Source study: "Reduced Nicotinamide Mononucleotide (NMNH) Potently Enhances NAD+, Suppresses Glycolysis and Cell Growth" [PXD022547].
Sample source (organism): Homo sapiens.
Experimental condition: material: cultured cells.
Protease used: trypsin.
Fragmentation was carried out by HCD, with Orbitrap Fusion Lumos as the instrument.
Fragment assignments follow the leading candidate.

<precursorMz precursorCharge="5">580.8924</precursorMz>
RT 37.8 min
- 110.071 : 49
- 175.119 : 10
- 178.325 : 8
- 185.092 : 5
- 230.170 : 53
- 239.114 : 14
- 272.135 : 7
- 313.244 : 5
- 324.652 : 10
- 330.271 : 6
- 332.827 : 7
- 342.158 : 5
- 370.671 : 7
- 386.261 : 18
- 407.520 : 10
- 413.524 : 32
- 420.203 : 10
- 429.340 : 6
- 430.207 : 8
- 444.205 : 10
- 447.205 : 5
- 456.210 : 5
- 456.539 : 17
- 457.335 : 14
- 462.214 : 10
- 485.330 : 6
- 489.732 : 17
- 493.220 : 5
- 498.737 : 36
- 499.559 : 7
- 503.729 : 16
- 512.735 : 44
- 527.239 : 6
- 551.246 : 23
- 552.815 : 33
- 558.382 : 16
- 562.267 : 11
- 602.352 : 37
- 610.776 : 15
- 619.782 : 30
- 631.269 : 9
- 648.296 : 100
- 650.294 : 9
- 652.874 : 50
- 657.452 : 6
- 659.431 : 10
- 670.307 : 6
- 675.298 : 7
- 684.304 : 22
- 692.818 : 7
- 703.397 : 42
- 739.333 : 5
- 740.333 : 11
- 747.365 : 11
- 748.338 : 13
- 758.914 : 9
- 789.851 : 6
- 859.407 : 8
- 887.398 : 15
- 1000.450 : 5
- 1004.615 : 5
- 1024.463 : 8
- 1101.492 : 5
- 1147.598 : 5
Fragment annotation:
175.119	y1
420.203	y3
551.246	y4
648.296	y5
324.652	y5^2+
747.365	y6
552.815	y7^2+
602.352	y8^2+
652.874	y9^2+
703.397	y10^2+
239.114	b2
740.333	b6
370.671	b6^2+
887.398	b7
444.205	b7^2+
1024.463	b8
512.735	b8^2+
342.158	b8^3+
562.267	b9^2+
619.782	b10^2+
413.524	b10^3+
684.304	b11^2+
456.539	b11^3+
748.338	b12^2+
272.135	y2-NH3
631.269	y5-NH3
758.914	y11-NH3^2+
503.729	b8-H2O^2+
610.776	b10-H2O^2+
675.298	b11-H2O^2+
739.333	b12-H2O^2+
789.851	b13-H2O^2+
859.407	a7
429.340	int VK[TMT6plex]-CO
457.335	int VK[TMT6plex]
558.382	int TVK[TMT6plex]
657.452	int TVK[TMT6plex]V
659.431	int TTVK[TMT6plex]
110.071	H immonium
230.170	cleaved tag
Suggested sequence: HTTERDFHVDEQTTVK[TMT6plex]VPMMNR, probability 0.99
Modified residues: a TMT 6/10/11-plex tag on K16 | Formula: C120[13C]4H199N36[15N]O39S2 | Theoretical neutral mass: 2899.4272 Da | Error: -0.5 ppm | Matched intensity: 80% | Bonds covered: 16 of 21 | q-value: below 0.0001 | Stretches of unproven order: H1-T2, T3-D6, M20-N21